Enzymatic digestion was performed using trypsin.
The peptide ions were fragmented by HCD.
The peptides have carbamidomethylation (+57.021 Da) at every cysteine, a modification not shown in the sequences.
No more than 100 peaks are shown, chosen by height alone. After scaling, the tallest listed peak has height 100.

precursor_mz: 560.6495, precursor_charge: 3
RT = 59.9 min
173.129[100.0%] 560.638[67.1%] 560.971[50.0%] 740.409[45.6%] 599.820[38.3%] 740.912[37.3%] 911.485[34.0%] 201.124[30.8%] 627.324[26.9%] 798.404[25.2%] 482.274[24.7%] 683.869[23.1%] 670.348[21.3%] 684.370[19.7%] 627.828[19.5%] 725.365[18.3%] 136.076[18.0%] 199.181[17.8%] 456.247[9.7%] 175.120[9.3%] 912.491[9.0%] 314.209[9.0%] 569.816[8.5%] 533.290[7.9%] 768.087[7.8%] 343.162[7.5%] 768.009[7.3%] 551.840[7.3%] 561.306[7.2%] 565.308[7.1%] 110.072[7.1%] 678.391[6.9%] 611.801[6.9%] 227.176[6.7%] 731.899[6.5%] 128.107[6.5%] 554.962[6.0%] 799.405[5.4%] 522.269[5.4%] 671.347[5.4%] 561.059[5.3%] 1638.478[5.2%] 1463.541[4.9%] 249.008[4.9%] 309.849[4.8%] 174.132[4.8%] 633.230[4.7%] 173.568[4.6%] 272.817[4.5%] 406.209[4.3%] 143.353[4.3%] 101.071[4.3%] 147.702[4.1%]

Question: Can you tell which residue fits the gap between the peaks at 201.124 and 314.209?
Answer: Spacing 113.085 -> leucine or isoleucine (L/I), residue mass 113.084.

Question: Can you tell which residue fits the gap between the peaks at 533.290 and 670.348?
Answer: The spacing of 137.058 matches histidine (H), whose residue mass is 137.059.

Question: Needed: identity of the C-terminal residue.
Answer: Arginine, symbol R.

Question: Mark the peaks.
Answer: 173.129 -> a2+, 740.409 -> y12++, 740.912 -> y12++ 13C, 911.485 -> y7+, 201.124 -> b2+, 627.324 -> y10++, 798.404 -> y6+, 683.869 -> y11++, 670.348 -> y5+, 684.370 -> y11++ 13C, 627.828 -> y10++ 13C, 199.181 -> IL-CO internal, 456.247 -> y7++, 175.120 -> y1+, 912.491 -> y7+ 13C, 314.209 -> b3+, 569.816 -> y9++, 533.290 -> y4+, 343.162 -> LDN internal, 110.072 -> imm(H), 227.176 -> IL internal, 731.899 -> y12-NH3++, 554.962 -> precursor-NH3+++, 799.405 -> y6+ 13C, 671.347 -> y5+ 13C, 174.132 -> a2+ 13C, 101.071 -> imm(Q)

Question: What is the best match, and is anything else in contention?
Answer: SILLDNIIQHMNLR
Assignment confidence: 0.99